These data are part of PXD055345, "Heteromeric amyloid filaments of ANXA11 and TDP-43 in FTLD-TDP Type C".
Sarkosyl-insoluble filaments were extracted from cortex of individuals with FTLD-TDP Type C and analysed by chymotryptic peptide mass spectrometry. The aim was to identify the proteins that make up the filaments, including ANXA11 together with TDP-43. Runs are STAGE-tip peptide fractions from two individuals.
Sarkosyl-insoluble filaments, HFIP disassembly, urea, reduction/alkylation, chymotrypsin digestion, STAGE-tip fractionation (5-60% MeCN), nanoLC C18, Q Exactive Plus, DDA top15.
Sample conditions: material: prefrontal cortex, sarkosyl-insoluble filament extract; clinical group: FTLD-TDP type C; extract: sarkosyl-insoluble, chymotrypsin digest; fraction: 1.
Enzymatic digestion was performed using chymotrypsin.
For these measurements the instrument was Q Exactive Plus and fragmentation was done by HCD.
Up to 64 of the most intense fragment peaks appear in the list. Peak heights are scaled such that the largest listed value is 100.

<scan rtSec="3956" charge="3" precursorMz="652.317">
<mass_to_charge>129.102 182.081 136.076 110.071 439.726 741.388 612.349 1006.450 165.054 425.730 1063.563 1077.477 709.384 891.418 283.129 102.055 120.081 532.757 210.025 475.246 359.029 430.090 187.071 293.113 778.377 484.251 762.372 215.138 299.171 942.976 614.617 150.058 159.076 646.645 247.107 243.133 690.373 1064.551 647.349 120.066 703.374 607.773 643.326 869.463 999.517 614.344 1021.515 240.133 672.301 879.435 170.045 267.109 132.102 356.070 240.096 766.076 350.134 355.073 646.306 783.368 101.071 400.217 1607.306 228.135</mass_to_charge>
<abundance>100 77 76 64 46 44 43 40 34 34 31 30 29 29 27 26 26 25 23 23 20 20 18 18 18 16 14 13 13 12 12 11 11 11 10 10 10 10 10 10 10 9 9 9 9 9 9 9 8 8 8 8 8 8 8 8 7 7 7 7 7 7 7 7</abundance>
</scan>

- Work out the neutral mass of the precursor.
  With 1.00728 as the proton mass, (m/z − 1.00728) × 3 = 1953.929 Da.

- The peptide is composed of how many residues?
  Peptide length = 16 residues.

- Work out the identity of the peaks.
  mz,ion
132.102,y(1) +L
647.349,y(5)
762.372,y(6) +D
891.418,y(7) +E
1006.450,y(8) +N(deam)
1077.477,y(9) +A
607.773,y(10)(2+) +H
672.301,y(11)(2+) +E
614.617,y(15)(3+)
612.349,b(5)
741.388,b(6) +E
439.726,b(7)(2+) +H
475.246,b(8)(2+) +A
532.757,b(9)(2+) +N(deam)
646.306,precursor-H2O(3+)
646.645,precursor-NH3(3+)
102.055,imm. E
110.071,imm. H

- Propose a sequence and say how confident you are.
  1) LRNIDEHAN(deam)EDVERML (0.90)